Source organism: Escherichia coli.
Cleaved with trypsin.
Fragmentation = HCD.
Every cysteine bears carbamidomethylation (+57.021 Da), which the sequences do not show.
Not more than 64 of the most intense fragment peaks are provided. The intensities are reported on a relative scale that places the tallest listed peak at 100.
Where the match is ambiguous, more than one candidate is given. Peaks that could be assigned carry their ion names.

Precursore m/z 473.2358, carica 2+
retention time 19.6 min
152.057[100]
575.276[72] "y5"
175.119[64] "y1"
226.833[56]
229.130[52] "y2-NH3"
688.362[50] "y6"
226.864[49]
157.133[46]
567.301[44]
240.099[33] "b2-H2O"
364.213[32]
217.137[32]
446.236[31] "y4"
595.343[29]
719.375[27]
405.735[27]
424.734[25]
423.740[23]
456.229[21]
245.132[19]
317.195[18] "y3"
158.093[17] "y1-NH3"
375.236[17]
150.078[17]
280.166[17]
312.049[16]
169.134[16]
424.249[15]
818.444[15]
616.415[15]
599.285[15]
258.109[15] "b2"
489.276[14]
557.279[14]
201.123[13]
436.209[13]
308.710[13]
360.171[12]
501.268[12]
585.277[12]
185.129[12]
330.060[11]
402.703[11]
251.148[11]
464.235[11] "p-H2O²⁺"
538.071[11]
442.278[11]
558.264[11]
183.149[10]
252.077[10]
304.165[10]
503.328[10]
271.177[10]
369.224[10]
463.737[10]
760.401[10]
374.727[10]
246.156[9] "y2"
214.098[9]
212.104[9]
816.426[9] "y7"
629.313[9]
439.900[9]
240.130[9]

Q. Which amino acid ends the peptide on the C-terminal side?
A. That is arginine (R).

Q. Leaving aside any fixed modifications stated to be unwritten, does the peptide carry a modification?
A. The answer is no.

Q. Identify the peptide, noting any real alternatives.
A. EQIEEAAR
Reliability: secure

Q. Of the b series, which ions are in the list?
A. b2.